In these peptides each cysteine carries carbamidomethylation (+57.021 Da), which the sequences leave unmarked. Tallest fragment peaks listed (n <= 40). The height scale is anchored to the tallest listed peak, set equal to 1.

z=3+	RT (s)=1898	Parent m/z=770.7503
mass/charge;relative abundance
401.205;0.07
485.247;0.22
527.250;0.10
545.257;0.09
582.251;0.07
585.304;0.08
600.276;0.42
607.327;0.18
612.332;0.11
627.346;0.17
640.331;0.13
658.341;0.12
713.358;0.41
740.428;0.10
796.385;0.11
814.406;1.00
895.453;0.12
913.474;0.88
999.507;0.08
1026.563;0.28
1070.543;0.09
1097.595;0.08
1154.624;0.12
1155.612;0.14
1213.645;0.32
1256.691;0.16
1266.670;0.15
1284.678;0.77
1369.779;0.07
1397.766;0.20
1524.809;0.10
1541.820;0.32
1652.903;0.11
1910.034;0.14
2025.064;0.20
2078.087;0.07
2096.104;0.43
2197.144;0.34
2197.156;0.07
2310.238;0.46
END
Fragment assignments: 485.247 y4; 600.276 y5; 713.358 y6; 814.406 y7; 913.474 y8; 1026.563 y9; 1097.595 y10; 1154.624 y11; 1524.809 y15; 1652.903 y16; 1910.034 y19; 2025.064 y20; 2096.104 y21; 2197.144 y22; 401.205 b4; 545.257 b6; 658.341 b7; 1213.645 b13; 607.327 b13(2+); 1284.678 b14; 1397.766 b15; 2078.087 y21-H2O; 527.250 b6-H2O; 640.331 b7-H2O; 1266.670 b14-H2O; 1256.691 a14; 1369.779 a15; 2310.238 prec
Candidate: ITADGSIKPTTAGAIVTIDSNHK [secure, 99%]
Modifications: none
Chemical formula: C99H168N28O35
Matched intensity: 84%
Cleavages seen: 15 of 22
Taxon: Caulobacter vibrioides
Observed mass: 2309.229 Da

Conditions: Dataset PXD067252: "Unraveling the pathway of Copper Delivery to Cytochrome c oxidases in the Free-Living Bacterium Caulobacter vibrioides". Biological source: Caulobacter vibrioides NA1000. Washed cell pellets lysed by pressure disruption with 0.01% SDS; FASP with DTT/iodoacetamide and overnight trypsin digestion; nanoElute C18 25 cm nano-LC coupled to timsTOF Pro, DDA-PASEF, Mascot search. The digesting enzyme was trypsin. The instrument was timsTOF Pro.